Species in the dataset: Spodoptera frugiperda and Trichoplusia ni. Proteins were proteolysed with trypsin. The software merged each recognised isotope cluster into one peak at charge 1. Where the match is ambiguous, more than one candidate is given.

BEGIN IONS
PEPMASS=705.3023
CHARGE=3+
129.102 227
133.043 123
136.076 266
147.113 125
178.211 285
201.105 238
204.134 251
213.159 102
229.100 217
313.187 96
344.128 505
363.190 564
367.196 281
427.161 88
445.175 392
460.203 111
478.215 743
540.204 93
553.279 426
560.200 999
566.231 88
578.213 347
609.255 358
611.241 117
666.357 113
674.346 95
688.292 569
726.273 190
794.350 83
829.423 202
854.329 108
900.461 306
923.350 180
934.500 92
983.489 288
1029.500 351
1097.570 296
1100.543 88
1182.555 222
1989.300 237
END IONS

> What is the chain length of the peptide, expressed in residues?
A total of 18 residues.

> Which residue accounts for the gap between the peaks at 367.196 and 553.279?
gap=186.083; residue=tryptophan (W); residue mass=186.079

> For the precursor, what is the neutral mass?
That works out to 2112.885 Da: (m/z − 1.00728) × 3.

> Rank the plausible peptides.
1) EHGDTADQC[+57.0215]AEAYLWYGK | near certain

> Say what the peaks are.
{"129.102": "y1-H2O", "133.043": "Imm-C(cam)", "136.076": "Imm-Y", "147.113": "y1", "204.134": "y2", "367.196": "y3", "540.204": "b5", "553.279": "y4", "611.241": "b6", "666.357": "y5", "726.273": "b7", "829.423": "y6", "854.329": "b8", "900.461": "y7", "1029.500": "y8", "1100.543": "y9"}

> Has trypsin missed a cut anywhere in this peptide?
None.

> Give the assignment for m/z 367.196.
The ion y3 accounts for m/z 367.196: the last 3 residues (YGK), charge 1+.

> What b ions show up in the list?
b5, b6, b7 and b8.

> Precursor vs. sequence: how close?
A theoretical m/z of 705.3022 puts the error at +0.2 ppm.